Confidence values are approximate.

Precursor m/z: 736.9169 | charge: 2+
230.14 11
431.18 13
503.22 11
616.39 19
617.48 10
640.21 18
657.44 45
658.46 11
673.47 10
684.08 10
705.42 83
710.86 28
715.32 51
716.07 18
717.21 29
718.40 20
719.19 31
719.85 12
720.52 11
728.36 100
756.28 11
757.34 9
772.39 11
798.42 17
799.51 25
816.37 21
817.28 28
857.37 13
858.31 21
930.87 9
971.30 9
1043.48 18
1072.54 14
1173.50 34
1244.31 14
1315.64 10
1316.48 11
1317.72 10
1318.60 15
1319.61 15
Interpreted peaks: y5 657.44 | b5 717.21 | b6 816.37 | b4 616.39 | y5-NH3 640.21 | b6-H2O 798.42 | y3 431.18 | y7 857.37 | y5 13C 658.46 | y6 756.28 | b3 503.22
Best hit: [TMT6plex]-ATTLTVPEQQR
ID confidence: secure
Modifications: a TMT 6/10/11-plex tag on the N-terminus
Monoisotopic mass: 1471.8197 Da
Precursor mass error: -0.3 ppm
Bond coverage: 5 of 10
Source protein: Regulating synaptic membrane exocytosis protein 1 (Rims1, Q99NE5)
Residues: 770-780
Taxon: Mus musculus
Stretches of unproven order: A1-T3, P7-E8, Q9-R11

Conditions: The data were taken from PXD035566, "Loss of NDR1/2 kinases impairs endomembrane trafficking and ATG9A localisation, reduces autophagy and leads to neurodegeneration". Source organism: Mus musculus. The sample: strain: C57BL/6J background; material: hippocampus; time: postnatal day 20; extract: total proteome (phospho-enrichment flow-through), high-pH reversed-phase fraction; tmt mix: 5 control and 5 Ndr1/2 double knockout hippocampi; fraction: high-pH fraction 4. The digestion used trypsin. Instrument used: Orbitrap Eclipse. Fragmentation used: CID. Fragments were measured at unit resolution, so match them within 0.5 m/z.